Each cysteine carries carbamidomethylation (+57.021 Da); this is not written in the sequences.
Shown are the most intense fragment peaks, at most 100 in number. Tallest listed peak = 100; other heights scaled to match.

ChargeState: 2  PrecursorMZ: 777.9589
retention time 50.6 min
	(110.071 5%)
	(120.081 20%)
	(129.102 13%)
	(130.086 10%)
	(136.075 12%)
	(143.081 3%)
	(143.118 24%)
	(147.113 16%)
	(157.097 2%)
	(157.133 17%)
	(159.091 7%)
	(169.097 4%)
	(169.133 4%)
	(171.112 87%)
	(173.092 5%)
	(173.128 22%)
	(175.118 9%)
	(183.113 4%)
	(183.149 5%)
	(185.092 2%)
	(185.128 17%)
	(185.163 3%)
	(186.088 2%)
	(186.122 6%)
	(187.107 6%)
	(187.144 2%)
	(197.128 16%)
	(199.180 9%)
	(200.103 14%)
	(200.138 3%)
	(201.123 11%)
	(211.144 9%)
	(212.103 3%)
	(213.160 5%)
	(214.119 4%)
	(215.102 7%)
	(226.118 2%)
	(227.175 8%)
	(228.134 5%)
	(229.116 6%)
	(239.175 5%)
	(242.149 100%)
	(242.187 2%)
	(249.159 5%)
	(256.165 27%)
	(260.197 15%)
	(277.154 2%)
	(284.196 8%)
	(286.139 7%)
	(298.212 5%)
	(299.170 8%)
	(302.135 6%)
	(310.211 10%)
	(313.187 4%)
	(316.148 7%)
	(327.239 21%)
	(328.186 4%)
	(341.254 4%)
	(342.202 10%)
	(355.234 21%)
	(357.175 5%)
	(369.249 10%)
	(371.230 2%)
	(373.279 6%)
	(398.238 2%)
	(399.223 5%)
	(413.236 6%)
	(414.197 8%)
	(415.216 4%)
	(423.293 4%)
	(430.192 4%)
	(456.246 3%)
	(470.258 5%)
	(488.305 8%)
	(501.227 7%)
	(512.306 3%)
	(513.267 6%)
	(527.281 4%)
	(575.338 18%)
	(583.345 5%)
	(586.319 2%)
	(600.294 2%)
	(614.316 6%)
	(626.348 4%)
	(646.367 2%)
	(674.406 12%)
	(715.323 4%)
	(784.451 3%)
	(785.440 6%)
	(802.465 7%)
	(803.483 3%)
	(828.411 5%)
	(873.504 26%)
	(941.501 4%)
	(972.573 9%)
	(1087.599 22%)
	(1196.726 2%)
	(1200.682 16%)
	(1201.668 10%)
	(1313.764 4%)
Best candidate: VAALLDVAQVSDIIK
Confidence: 0.99
Mods: none
Theoretical neutral mass: 1553.9029 Da
Mass error: +0.2 ppm
Share of listed intensity explained: 71%
Cleavages seen: 13 of 14
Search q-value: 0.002
Order taken from the database: V1-A2
Explained peaks:
b3 242.149
b2 171.112
internal-AAL 256.165
y8 873.504
a2 143.118
y10 1087.599
b4 355.234
a4 327.239
y5 575.338
internal-AL 185.128
internal-AL-CO 157.133
y1 147.113
y11 1200.682
y2 260.197
internal-AQ 200.103
y1-H2O 129.102
y6 674.406
internal-LD-CO 201.123
y1-NH3 130.086
internal-LLD 342.202
internal-AALL 369.249
internal-LL-CO 199.180
y9 972.573
internal-LL 227.175
y4 488.305
internal-DVAQ 414.197
internal-VAQ 299.170
internal-DVA 286.139
internal-DV 215.102
y7 802.465
internal-SDI 316.148
internal-LD 229.116
internal-ALLD 413.236
internal-VS 187.107
y3 373.279
internal-VSD 302.135
y7-NH3 785.440
internal-QV 228.134
b6 583.345
internal-LDVA 399.223
internal-ALL 298.212
internal-VSDI 415.216
internal-VS-H2O 169.097
internal-QVSD 430.192
y12 1313.764
internal-LDV 328.186
y7-H2O 784.451
internal-QV-CO 200.138
internal-AA 143.081
y2-H2O 242.187
internal-VAQV 398.238

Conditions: Sample details: organism: bioreactor microbial community (Methylocystis, Pseudoxanthomonas, Meiothermus); treatment: methane with selenate as electron acceptor. The proteins underwent trypsin digestion. Instrument: Q Exactive Plus, HCD.